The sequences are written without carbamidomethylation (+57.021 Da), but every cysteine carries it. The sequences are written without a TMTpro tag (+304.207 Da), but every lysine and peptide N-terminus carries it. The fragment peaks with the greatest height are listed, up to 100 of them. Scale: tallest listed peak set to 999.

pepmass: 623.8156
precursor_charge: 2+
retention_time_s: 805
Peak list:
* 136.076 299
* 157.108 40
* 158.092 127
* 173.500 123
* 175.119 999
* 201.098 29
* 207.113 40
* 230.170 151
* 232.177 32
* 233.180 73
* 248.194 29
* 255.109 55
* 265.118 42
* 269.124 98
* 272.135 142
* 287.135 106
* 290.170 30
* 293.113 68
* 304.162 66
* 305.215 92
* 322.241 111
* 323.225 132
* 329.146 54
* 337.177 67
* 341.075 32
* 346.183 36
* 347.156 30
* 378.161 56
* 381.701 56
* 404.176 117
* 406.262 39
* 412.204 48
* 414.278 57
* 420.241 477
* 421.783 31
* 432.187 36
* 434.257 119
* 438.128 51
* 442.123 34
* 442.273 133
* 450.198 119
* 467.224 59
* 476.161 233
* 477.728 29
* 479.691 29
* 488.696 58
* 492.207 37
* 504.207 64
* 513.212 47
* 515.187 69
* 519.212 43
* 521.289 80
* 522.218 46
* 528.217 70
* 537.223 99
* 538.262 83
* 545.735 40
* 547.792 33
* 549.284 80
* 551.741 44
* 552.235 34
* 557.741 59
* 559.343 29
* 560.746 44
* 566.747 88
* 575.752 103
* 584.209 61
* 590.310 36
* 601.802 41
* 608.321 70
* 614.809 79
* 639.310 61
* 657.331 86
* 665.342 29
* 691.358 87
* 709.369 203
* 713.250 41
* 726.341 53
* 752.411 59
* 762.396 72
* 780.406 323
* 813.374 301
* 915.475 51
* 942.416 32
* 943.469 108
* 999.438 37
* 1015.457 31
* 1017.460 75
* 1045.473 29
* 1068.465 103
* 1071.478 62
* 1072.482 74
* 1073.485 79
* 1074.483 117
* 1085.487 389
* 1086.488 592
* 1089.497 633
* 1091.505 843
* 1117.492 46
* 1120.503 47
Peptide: ESSTAYER
Certainty: 99%
Molecular formula: C46[13C]7H84N12[15N]2O20; Backbone bonds with an ion: 7 of 7; Source protein: SKI3 subunit of superkiller complex (Skic3, D3ZL50); Protein positions: 1069-1076; Taxon: Rattus norvegicus; Neutral mass: 1245.617 Da; Order taken from the database: none
Peak labels:
136.076 → imm Y
157.108 → y1-H2O
158.092 → y1-NH3
175.119 → y1
287.135 → y2-NH3
304.162 → y2
305.215 → cleaved tag
347.156 → internal SSTA
406.262 → a1
434.257 → b1
450.198 → y3-NH3
467.224 → y3
521.289 → b2
538.262 → y4
590.310 → b3-H2O
608.321 → b3
614.809 → p-H2O(2+)
639.310 → y5
691.358 → b4-H2O
709.369 → b4
726.341 → y6
752.411 → a5
762.396 → b5-H2O
780.406 → b5
813.374 → y7
915.475 → a6
943.469 → b6

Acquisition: Sample from Rattus norvegicus. Recorded for this sample: material: whole brain. The peptides result from digestion with trypsin. MS2 spectra: HCD, acquired on Orbitrap Fusion.